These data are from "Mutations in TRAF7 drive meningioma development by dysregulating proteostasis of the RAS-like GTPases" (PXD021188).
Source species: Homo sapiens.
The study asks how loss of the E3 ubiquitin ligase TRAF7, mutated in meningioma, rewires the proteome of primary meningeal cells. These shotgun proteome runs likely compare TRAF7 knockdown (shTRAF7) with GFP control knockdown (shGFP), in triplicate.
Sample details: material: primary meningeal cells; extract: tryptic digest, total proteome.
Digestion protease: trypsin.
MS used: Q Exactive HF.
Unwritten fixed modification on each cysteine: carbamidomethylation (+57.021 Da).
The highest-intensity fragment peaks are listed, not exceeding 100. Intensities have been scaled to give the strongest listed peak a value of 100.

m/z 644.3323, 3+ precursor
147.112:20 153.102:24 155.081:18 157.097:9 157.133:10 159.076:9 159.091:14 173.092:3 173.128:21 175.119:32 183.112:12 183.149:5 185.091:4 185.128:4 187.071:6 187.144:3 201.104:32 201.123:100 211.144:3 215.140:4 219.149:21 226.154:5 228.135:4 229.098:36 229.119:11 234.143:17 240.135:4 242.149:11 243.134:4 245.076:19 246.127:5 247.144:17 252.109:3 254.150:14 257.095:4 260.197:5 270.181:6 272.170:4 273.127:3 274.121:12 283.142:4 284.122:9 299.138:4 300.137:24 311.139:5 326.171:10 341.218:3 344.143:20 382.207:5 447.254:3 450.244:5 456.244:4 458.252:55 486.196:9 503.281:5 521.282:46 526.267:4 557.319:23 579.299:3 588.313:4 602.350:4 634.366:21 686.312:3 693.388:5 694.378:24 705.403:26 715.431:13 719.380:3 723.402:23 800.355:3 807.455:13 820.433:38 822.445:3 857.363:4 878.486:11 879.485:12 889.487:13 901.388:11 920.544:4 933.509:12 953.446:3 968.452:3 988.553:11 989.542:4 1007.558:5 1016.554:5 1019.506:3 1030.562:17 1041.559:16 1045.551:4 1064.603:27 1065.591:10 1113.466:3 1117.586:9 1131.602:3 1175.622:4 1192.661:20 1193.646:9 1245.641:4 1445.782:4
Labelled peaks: 175.119 -> y1 +R, 458.252 -> y3 +PW, 557.319 -> y4 +V, 694.378 -> y5 +H, 807.455 -> y6 +L, 920.544 -> y7 +L, 1064.603 -> y9 +GS, 1192.661 -> y10 +Q, 1445.782 -> y13 +PGV, 723.402 -> y13^2+, 187.071 -> b2 +AD, 284.122 -> b3 +P, 486.196 -> b5 +MA, 1175.622 -> y10-NH3, 588.313 -> y10-NH3^2+, 159.076 -> a2, 254.150 -> internal PGV, 300.137 -> internal PMA, 382.207 -> internal PGVQ, 159.091 -> W immonium
Rank 1: ADPMAPGVQGSLLHVPWR
How sure: 0.90
Molecular formula: C87H135N25O23S | Mass error: -6.9 ppm | Explained intensity: 27% | Bonds covered: 11 of 17 | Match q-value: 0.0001 | Measured neutral mass: 1929.975 Da